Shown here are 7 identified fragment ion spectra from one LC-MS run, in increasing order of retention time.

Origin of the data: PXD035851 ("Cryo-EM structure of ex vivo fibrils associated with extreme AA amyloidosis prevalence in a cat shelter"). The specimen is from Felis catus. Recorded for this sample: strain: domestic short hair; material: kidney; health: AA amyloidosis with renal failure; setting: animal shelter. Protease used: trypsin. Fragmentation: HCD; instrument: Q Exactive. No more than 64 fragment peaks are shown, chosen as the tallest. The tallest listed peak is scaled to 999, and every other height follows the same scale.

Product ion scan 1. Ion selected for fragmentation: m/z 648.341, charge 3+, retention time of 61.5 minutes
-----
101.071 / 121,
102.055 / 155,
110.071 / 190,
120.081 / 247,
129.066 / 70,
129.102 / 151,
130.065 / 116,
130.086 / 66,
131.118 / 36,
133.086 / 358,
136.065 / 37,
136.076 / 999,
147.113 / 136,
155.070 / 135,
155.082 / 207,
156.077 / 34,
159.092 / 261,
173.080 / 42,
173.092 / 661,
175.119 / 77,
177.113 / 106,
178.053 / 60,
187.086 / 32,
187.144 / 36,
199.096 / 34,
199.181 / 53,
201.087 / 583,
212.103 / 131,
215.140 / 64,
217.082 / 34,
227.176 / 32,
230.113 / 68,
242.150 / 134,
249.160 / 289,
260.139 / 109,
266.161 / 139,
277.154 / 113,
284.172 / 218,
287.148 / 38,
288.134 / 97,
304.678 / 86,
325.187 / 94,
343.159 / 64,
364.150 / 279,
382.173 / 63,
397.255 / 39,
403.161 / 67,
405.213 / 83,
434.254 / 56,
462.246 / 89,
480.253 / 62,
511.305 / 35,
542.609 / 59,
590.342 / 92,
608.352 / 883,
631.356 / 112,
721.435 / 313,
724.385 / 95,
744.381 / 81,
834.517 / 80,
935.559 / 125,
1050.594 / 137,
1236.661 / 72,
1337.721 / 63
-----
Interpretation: AEYLQTWDTLLPNIHK as its M+1 isotope
Confidence: 99%
Next best: -
Fragment ions:
| m/z | ion |
|---|---|
| 101.071 | imm(Q) |
| 102.055 | imm(E) |
| 110.071 | imm(H) |
| 129.102 | y(1)-H2O |
| 130.086 | y(1)-NH3 |
| 136.076 | imm(Y) |
| 147.113 | y(1) |
| 159.092 | imm(W) |
| 173.092 | a(2) |
| 187.144 | internal TL-CO |
| 199.181 | internal LL-CO |
| 201.087 | b(2) |
| 212.103 | internal PN |
| 215.140 | internal TL |
| 217.082 | internal DT |
| 227.176 | internal LL |
| 230.113 | internal QT |
| 242.150 | internal LQ |
| 249.160 | internal YL-CO |
| 260.139 | internal TW-CO |
| 266.161 | y(2)-H2O |
| 277.154 | internal YL |
| 284.172 | y(2) |
| 288.134 | internal TW |
| 304.678 | y(5)++ |
| 325.187 | internal LPN |
| 364.150 | b(3) |
| 397.255 | y(3) |
| 403.161 | internal TWD |
| 405.213 | internal YLQ |
| 462.246 | internal PNIH |
| 608.352 | y(5) |
| 721.435 | y(6) |
| 724.385 | y(12)-H2O++ |
| 834.517 | y(7) |
| 935.559 | y(8) |
| 1050.594 | y(9) |
| 1236.661 | y(10) |
| 1337.721 | y(11) |

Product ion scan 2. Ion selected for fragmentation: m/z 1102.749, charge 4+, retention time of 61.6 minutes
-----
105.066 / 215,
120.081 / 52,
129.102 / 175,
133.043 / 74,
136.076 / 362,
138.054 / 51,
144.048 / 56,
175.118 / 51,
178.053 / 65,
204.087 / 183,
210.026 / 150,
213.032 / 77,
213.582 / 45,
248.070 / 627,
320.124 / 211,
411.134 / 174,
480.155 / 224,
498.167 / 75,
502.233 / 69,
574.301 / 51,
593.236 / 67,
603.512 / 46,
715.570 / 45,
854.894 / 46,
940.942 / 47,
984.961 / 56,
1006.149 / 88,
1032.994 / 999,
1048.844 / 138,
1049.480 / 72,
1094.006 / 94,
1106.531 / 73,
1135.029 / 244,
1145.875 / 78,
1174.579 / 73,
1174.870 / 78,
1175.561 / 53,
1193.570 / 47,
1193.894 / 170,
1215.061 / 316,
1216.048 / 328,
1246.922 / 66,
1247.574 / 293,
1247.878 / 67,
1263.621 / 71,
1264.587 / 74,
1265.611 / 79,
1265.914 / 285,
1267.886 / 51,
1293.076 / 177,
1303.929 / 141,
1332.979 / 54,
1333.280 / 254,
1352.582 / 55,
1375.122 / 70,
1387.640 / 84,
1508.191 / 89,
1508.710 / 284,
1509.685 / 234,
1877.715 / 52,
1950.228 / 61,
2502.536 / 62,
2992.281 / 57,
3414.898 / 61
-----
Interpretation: SC[+57.0215]YSLGC[+57.0215]GSSGFKPLGYGVC[+57.0215]GFPSLSYGSSFC[+57.0215]RPTYLSSR as its M+2 isotope
Confidence: 90%
Next best: -
Fragment ions:
| m/z | ion |
|---|---|
| 120.081 | imm(F) |
| 133.043 | imm(C(cam)) |
| 136.076 | imm(Y) |
| 175.118 | y(1) |
| 248.070 | b(2) |
| 411.134 | b(3) |
| 480.155 | b(4)-H2O |
| 498.167 | b(4) |
| 593.236 | b(5)-H2O |
| 940.942 | y(16)++ |
| 1032.994 | y(18)++ |
| 1106.531 | y(19)++ |
| 1135.029 | y(20)++ |
| 1174.579 | y(32)+++ |
| 1193.570 | y(33)+++ |
| 1215.061 | y(21)++ |
| 1246.922 | y(34)+++ |
| 1264.587 | y(22)++ |
| 1265.914 | y(35)+++ |
| 1293.076 | y(23)++ |
| 1508.191 | y(27)++ |

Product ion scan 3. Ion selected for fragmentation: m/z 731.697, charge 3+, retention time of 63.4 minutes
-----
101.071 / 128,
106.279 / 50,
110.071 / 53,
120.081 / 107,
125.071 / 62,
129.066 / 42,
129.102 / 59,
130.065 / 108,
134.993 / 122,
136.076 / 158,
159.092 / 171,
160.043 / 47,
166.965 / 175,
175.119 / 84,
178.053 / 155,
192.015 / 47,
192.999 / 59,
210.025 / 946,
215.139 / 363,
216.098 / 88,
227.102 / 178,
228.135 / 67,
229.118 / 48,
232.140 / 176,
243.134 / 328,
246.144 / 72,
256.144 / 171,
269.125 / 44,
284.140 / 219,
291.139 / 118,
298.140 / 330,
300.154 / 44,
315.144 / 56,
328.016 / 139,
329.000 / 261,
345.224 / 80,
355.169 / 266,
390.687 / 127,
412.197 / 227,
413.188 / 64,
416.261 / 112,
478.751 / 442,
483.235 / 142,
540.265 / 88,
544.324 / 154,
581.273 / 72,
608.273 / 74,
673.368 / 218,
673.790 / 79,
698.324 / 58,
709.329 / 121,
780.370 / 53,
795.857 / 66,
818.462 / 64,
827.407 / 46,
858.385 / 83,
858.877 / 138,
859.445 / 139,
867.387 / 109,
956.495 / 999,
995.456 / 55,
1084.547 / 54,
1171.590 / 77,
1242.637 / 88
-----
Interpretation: LEPEAPWQASQPWEQALGR
Confidence: 99%
Next best: -
Fragment ions:
| m/z | ion |
|---|---|
| 101.071 | imm(Q) |
| 159.092 | imm(W) |
| 175.119 | y(1) |
| 215.139 | a(2) |
| 232.140 | y(2) |
| 243.134 | b(2) |
| 298.140 | internal PEA |
| 345.224 | y(3) |
| 412.197 | internal PWQ |
| 416.261 | y(4) |
| 478.751 | y(8)++ |
| 483.235 | internal APWQ |
| 540.265 | b(5) |
| 544.324 | y(5) |
| 581.273 | internal PEAPW |
| 673.368 | y(6) |
| 698.324 | internal PWQASQ |
| 709.329 | internal PEAPWQ |
| 827.407 | y(14)++ |
| 859.445 | y(7) |
| 956.495 | y(8) |
| 1084.547 | y(9) |
| 1171.590 | y(10) |
| 1242.637 | y(11) |

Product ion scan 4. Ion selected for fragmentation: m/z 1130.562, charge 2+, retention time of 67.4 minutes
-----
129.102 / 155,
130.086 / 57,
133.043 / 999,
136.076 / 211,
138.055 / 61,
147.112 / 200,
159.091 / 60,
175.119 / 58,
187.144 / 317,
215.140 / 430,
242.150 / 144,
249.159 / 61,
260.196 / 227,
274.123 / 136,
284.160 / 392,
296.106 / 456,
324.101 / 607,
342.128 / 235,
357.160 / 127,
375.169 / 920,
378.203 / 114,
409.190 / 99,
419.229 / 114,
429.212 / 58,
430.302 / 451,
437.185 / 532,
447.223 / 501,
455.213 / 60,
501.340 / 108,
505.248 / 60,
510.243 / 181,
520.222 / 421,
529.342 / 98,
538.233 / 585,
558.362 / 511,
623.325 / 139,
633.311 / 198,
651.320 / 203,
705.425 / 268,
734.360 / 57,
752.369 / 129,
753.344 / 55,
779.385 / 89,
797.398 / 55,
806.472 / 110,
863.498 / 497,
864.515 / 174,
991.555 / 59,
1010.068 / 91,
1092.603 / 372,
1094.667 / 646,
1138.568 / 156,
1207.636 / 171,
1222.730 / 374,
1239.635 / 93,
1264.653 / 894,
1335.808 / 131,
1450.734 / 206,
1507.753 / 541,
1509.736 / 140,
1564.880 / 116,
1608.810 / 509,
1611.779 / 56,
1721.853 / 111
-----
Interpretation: TLC[+57.0215]YITGWGDTQGTFGAGLLK as its M+1 isotope
Confidence: 99%
Next best: -
Fragment ions:
| m/z | ion |
|---|---|
| 129.102 | y(1)-H2O |
| 130.086 | y(1)-NH3 |
| 133.043 | imm(C(cam)) |
| 136.076 | imm(Y) |
| 147.112 | y(1) |
| 159.091 | imm(W) |
| 187.144 | a(2) |
| 215.140 | b(2) |
| 242.150 | internal AGL |
| 260.196 | y(2) |
| 274.123 | internal LC[+57.0215] |
| 296.106 | internal C[+57.0215]Y-CO |
| 324.101 | internal C[+57.0215]Y |
| 357.160 | b(3)-H2O |
| 375.169 | b(3) |
| 378.203 | internal YIT |
| 430.302 | y(4) |
| 437.185 | internal LC[+57.0215]Y |
| 501.340 | y(5) |
| 520.222 | b(4)-H2O |
| 538.233 | b(4) |
| 558.362 | y(6) |
| 623.325 | a(5) |
| 633.311 | b(5)-H2O |
| 651.320 | b(5) |
| 705.425 | y(7) |
| 734.360 | b(6)-H2O |
| 752.369 | b(6) |
| 806.472 | y(8) |
| 863.498 | y(9) |
| 991.555 | y(10) |
| 1092.603 | y(11) |
| 1207.636 | y(12) |
| 1264.653 | y(13) |
| 1450.734 | y(14) |
| 1507.753 | y(15) |
| 1608.810 | y(16) |

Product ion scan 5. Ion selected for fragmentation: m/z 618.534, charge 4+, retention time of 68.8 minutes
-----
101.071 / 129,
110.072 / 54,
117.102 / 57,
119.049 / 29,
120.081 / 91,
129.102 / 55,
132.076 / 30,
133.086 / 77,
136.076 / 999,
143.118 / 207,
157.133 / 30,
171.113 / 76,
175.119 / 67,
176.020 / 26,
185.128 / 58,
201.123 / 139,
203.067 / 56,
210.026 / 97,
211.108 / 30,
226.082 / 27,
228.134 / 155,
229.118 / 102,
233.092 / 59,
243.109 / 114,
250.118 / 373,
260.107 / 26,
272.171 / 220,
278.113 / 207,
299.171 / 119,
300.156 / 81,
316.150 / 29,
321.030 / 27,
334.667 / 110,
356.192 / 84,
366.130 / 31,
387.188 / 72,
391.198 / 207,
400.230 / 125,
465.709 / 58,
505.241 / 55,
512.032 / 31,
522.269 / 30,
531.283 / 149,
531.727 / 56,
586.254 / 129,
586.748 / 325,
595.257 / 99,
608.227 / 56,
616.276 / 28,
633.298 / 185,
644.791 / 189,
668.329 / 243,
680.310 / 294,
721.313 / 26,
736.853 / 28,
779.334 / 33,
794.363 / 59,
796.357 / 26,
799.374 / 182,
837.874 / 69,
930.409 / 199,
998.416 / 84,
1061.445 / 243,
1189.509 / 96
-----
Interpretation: NYINQYSDIAVQMMMHMQPR as its M+1 isotope
Confidence: 99%
Next best: -
Fragment ions:
| m/z | ion |
|---|---|
| 101.071 | imm(Q) |
| 110.072 | imm(H) |
| 136.076 | imm(Y) |
| 143.118 | internal AV-CO |
| 157.133 | internal IA-CO |
| 171.113 | internal AV |
| 175.119 | y(1) |
| 185.128 | internal IA |
| 201.123 | internal DI-CO |
| 203.067 | internal SD |
| 228.134 | internal IN |
| 229.118 | internal DI |
| 243.109 | internal NQ |
| 250.118 | a(2) |
| 260.107 | internal QM |
| 272.171 | y(2) |
| 278.113 | b(2) |
| 299.171 | internal AVQ |
| 300.156 | internal DIA |
| 316.150 | internal SDI |
| 334.667 | y(5)++ |
| 356.192 | internal INQ |
| 366.130 | internal YSD |
| 387.188 | internal SDIA |
| 391.198 | b(3) |
| 400.230 | y(3) |
| 465.709 | y(7)++ |
| 505.241 | b(4) |
| 586.748 | y(9)-NH3++ |
| 595.257 | y(9)++ |
| 616.276 | b(5)-NH3 |
| 633.298 | b(5) |
| 644.791 | y(10)++ |
| 668.329 | y(5) |
| 680.310 | y(11)++ |
| 736.853 | y(12)++ |
| 779.334 | b(6)-NH3 |
| 794.363 | y(13)++ |
| 796.357 | b(6) |
| 799.374 | y(6) |
| 837.874 | y(14)++ |
| 930.409 | y(7) |
| 998.416 | b(8) |
| 1061.445 | y(8) |
| 1189.509 | y(9) |

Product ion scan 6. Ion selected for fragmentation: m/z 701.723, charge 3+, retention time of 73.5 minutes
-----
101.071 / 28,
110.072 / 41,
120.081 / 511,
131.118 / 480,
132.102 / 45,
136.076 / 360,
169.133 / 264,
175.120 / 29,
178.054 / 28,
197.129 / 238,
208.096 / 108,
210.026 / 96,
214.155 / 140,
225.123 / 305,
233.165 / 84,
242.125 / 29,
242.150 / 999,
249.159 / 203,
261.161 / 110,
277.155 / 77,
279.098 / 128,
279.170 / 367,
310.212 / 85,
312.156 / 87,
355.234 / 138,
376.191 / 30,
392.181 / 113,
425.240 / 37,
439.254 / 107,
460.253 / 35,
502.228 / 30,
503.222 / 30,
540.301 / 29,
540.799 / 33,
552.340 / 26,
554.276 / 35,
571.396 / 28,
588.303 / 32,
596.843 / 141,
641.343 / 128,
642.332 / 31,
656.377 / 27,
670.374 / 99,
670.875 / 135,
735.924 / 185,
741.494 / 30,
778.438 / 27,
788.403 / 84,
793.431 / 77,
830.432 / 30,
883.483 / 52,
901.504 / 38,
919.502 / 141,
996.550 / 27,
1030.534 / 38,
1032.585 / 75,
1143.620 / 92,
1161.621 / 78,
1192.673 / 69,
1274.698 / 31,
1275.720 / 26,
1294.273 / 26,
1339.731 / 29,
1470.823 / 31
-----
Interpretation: IQLYDPVLEIHKDFLFL
Confidence: 99%
Next best: -
Fragment ions:
| m/z | ion |
|---|---|
| 101.071 | imm(Q) |
| 110.072 | imm(H) |
| 120.081 | imm(F) |
| 132.102 | y(1) |
| 136.076 | imm(Y) |
| 169.133 | internal PV-CO |
| 197.129 | internal PV |
| 214.155 | a(2) |
| 225.123 | b(2)-NH3 |
| 242.150 | b(2) |
| 249.159 | internal LY-CO |
| 261.161 | y(2)-H2O |
| 277.155 | internal LY |
| 279.098 | internal YD |
| 279.170 | y(2) |
| 310.212 | internal PVL |
| 312.156 | internal DPV |
| 355.234 | b(3) |
| 392.181 | internal LYD |
| 425.240 | internal DPVL |
| 439.254 | internal PVLE |
| 460.253 | y(7)++ |
| 552.340 | internal PVLEI |
| 735.924 | y(12)++ |
| 793.431 | y(13)++ |
| 901.504 | y(7)-H2O |
| 919.502 | y(7) |
| 1032.585 | y(8) |
| 1143.620 | y(9)-H2O |
| 1161.621 | y(9) |
| 1274.698 | y(10) |
| 1470.823 | y(12) |

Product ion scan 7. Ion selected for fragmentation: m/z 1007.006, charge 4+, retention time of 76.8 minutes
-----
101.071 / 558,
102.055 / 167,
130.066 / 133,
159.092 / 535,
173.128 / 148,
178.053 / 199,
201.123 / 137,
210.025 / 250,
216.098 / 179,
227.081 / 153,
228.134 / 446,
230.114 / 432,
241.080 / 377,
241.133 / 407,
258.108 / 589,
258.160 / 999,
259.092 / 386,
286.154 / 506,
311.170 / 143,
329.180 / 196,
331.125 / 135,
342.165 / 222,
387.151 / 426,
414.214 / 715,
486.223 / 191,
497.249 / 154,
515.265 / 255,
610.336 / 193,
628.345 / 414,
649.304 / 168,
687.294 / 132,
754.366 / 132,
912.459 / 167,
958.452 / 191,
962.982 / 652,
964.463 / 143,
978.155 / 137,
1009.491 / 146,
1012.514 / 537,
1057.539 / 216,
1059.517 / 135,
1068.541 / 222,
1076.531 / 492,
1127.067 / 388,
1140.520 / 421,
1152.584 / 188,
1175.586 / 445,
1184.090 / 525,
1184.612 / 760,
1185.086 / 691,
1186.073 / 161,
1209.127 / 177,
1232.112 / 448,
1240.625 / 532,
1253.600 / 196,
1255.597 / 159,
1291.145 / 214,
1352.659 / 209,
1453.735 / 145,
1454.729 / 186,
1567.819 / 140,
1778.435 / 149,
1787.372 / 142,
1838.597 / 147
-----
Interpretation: WVQTLSDQVQEEVLNTQVTQELTVLMEETM[+15.9949]KEVK as its M+3 isotope
Confidence: 98%
Next best: -
Fragment ions:
| m/z | ion |
|---|---|
| 101.071 | imm(Q) |
| 102.055 | imm(E) |
| 159.092 | imm(W) |
| 173.128 | internal LS-CO |
| 201.123 | internal LS |
| 216.098 | internal NT |
| 228.134 | internal VQ |
| 230.114 | internal QT |
| 241.080 | internal EE-H2O |
| 258.108 | internal QE |
| 258.160 | a(2) |
| 259.092 | internal EE |
| 286.154 | b(2) |
| 311.170 | internal VQT-H2O |
| 329.180 | internal VQT |
| 331.125 | internal SDQ |
| 387.151 | internal QEE |
| 414.214 | b(3) |
| 497.249 | b(4)-H2O |
| 515.265 | b(4) |
| 610.336 | b(5)-H2O |
| 628.345 | b(5) |
| 912.459 | y(15)++ |
| 958.452 | b(8) |
| 962.982 | y(16)++ |
| 1009.491 | y(8) |
| 1012.514 | y(17)++ |
| 1057.539 | b(9) |
| 1076.531 | y(18)++ |
| 1127.067 | y(19)++ |
| 1140.520 | y(9) |
| 1175.586 | y(20)-NH3++ |
| 1184.090 | y(20)++ |
| 1232.112 | y(21)-NH3++ |
| 1240.625 | y(21)++ |
| 1253.600 | y(10) |
| 1352.659 | y(11) |
| 1453.735 | y(12) |
| 1454.729 | y(12) isotope |